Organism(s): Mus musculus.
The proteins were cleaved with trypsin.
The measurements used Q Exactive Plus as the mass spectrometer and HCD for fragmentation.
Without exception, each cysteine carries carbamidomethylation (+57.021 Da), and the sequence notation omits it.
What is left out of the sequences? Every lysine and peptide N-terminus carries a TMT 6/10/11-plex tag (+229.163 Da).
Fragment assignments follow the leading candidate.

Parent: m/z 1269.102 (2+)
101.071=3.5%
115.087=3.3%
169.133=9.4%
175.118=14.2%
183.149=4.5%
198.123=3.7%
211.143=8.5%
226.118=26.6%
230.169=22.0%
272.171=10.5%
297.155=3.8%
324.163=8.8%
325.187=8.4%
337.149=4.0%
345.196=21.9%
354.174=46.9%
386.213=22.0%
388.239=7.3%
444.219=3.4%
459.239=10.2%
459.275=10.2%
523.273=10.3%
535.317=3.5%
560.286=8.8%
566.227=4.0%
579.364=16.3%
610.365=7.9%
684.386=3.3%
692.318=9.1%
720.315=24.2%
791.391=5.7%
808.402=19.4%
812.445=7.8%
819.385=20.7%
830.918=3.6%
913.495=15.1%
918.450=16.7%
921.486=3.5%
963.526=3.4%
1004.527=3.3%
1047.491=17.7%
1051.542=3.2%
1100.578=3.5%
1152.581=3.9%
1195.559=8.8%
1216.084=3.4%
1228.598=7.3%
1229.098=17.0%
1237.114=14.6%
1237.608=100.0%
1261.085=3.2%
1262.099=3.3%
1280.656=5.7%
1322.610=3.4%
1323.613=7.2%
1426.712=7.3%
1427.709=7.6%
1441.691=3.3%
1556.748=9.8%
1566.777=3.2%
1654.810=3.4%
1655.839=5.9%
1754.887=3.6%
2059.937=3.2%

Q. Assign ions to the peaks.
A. 175.118 y1, 386.213 y3, 523.273 y4, 808.402 y7, 921.486 y8, 345.196 b1, 459.239 b2, 560.286 b3, 720.315 b4, 819.385 b5, 918.450 b6, 1047.491 b7, 1322.610 b9, 1004.527 y9-CH4SO, 1426.712 y12-CH4SO, 692.318 a4, 791.391 a5, 1237.114 precursor-CH4SO^2, 101.071 imm(Q), 230.169 intact tag, 1427.709 y12-CH4SO iso1

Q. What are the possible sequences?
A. DNTCVVEFQFM[Oxidation]LPTSHPNR, 0.99

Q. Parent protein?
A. Acetyl-CoA carboxylase 1 (Acaca, Q5SWU9), residues 1172 to 1190.